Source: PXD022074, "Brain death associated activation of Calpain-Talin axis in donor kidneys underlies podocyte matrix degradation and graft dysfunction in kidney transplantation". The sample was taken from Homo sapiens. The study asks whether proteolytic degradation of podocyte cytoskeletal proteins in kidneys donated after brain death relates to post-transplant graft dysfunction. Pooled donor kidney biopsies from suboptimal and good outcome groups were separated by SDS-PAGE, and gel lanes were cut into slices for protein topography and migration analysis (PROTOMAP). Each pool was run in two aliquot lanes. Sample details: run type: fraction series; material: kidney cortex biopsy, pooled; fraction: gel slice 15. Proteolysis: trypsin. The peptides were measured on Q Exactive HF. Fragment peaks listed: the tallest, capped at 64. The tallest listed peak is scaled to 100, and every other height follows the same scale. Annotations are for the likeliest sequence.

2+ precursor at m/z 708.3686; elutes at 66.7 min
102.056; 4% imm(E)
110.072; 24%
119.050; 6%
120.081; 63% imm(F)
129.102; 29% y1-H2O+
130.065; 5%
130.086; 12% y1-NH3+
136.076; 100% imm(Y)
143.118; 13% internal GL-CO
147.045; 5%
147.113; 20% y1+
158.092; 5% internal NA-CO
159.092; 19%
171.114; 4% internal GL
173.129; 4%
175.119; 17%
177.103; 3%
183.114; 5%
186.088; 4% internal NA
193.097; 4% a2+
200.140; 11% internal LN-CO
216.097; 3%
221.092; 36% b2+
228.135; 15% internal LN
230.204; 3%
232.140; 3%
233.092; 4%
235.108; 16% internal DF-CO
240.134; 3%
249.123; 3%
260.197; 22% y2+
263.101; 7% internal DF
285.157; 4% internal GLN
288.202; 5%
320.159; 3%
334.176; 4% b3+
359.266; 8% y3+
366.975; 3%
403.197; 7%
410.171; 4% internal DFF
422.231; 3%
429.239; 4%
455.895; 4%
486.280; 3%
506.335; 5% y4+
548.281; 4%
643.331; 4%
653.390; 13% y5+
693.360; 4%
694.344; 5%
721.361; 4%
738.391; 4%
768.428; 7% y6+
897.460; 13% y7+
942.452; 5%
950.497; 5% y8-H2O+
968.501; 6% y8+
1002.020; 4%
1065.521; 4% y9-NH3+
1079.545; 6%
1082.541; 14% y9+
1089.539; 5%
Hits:
#1 YGLNAEDFFVLK, 90%
Explained intensity: 71%; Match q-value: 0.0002; Organism: Homo sapiens; Order taken from the database: Y1-G2